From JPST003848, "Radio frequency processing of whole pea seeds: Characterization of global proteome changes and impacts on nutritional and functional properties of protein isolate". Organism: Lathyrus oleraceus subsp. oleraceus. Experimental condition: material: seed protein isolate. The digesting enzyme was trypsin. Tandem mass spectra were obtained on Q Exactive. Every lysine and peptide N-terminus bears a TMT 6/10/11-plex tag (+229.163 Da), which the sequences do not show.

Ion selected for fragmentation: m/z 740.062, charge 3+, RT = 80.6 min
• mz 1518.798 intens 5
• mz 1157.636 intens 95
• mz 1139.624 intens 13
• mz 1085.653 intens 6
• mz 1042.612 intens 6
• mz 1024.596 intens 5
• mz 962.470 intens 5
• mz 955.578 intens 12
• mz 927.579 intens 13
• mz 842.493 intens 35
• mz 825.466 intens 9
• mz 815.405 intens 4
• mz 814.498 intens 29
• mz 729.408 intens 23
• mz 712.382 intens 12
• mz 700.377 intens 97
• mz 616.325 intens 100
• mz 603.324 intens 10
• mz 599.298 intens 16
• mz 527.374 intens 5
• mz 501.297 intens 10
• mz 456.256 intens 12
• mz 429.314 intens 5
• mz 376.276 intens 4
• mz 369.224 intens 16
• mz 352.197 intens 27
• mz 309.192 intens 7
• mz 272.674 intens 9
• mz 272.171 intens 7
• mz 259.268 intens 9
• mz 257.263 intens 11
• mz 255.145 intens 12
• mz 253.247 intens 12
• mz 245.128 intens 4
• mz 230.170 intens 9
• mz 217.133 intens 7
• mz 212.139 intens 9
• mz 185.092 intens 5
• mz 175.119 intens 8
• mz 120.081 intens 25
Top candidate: RDDLLLSDVFDPFSPPR
Confidence: near certain, 99%
Alternatives: -
Modified residues: only the fixed ones
Calculated monoisotopic mass: 2217.1633 Da
Matched intensity: 89%
Bonds covered: 15 of 16
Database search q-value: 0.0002
Observed mass: 2217.164 Da
Peaks accounted for: imm F at 120.08 | y1 at 175.12 | int(SP) at 185.09 | int(PF-CO) at 217.13 | intact tag at 230.17 | int(PF) at 245.13 | y2-NH3 at 255.15 | y2 at 272.17 | y3-NH3 at 352.20 | y3 at 369.22 | y4 at 456.26 | b2 at 501.30 | b3-NH3 at 599.30 | y5 at 603.32 | b3 at 616.33 | y6 at 700.38 | b4-NH3 at 712.38 | b4 at 729.41 | a5 at 814.50 | y7 at 815.41 | b5-NH3 at 825.47 | b5 at 842.49 | a6 at 927.58 | b6 at 955.58 | y8 at 962.47 | b7-H2O at 1024.60 | b7 at 1042.61 | b8-H2O at 1139.62 | b8 at 1157.64 | b11 at 1518.80